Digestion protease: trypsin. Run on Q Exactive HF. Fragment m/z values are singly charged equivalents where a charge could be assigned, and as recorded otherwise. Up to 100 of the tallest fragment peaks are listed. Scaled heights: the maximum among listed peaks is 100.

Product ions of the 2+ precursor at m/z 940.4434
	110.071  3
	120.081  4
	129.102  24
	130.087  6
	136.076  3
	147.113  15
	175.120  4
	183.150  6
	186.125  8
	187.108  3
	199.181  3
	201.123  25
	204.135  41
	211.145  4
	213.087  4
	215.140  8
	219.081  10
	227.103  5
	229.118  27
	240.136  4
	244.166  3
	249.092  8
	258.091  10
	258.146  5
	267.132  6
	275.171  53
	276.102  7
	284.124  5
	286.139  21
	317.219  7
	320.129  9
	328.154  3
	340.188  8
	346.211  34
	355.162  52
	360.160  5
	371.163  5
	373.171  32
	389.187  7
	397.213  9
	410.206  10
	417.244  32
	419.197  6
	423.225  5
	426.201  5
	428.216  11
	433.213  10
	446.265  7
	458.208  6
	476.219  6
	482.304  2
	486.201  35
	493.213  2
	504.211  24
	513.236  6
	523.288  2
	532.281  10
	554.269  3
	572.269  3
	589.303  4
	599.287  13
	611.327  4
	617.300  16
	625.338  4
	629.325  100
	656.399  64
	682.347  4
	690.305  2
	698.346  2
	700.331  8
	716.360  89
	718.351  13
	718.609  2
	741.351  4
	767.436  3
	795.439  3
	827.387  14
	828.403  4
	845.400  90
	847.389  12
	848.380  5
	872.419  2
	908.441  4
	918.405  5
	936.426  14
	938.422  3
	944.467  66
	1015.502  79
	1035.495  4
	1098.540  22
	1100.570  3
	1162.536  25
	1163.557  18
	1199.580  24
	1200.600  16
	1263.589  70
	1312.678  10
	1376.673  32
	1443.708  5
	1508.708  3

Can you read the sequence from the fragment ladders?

The precursor sits at m/z 940.4434 with charge 2+, so the neutral mass is 1878.872 Da.

y series, read from the C-terminus, beginning at water plus a proton (19.018):
y1 147.113: +128.095 = K
y2 204.135: +57.022 = G
y3 275.171: +71.036 = A
y4 346.211: +71.040 = A
y5 417.244: +71.033 = A
y6 532.281: +115.037 = D
y7 629.325: +97.044 = P
y8 716.360: +87.035 = S
y9 845.400: +129.040 = E
y10 944.467: +99.067 = V
y11 1015.502: +71.035 = A
y12 1162.536: +147.034 = M(+15.99)
y13 1263.589: +101.053 = T
y14 1376.673: +113.084 = L/I
From the end of the y ladder to the whole peptide (MH+): 503.21 = residues not identified by this step

Take a proton (1.007) as the start and read the b series from the N-terminus:
b2 229.118: +228.111 = possibly D + L/I, or E + V, or M + P (order not shown)
b3 286.139: +57.021 = G
b4 373.171: +87.032 = S
b5 504.211: +131.040 = M
b6 617.300: +113.089 = L/I
b7 718.351: +101.051 = T
b9 936.426: +218.075 = possibly A + M(+15.99), or M + S (order not shown)
b10 1035.495: +99.069 = V

So far the sequence reads <gap 228.111>GSMLTM[+15.9949]AVESPDAAAGK, with masses in place of the unread parts. Read L as L or I.

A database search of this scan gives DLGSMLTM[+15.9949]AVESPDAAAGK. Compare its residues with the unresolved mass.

DL accounts for the 228.111 gap (calc. 228.111).
Calculated mass 1878.870 Da; observed 1878.872 Da.

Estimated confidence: 99%
Fragment annotation:
129.102	y1-H2O
130.087	y1-NH3
147.113	y1
186.125	y2-H2O
187.108	y2-NH3
201.123	a2
204.135	y2
213.087	PD internal
215.140	LT internal
219.081	SM internal
229.118	b2
249.092	TM[+15.9949] internal
258.091	GSM-H2O internal
258.146	a3
275.171	y3
276.102	GSM internal
284.124	PDA internal
286.139	b3
320.129	TM[+15.9949]A internal
346.211	y4
355.162	b4-H2O
373.171	b4
389.187	LGSM internal
417.244	y5
419.197	TM[+15.9949]AV internal
426.201	PDAAA internal
433.213	SMLT internal
476.219	a5
486.201	b5-H2O
493.213	MLTM[+15.9949] internal
504.211	b5
532.281	y6
589.303	a6
599.287	b6-H2O
617.300	b6
629.325	y7
698.346	y8-H2O
700.331	b7-H2O
716.360	y8
718.351	b7
827.387	y9-H2O
845.400	y9
872.419	b9-CH4SO
908.441	prec-CH4SO++
918.405	b9-H2O
936.426	b9
944.467	y10
1015.502	y11
1035.495	b10
1098.540	y12-CH4SO
1162.536	y12
1263.589	y13
1312.678	y14-CH4SO
1376.673	y14
1443.708	y15-CH4SO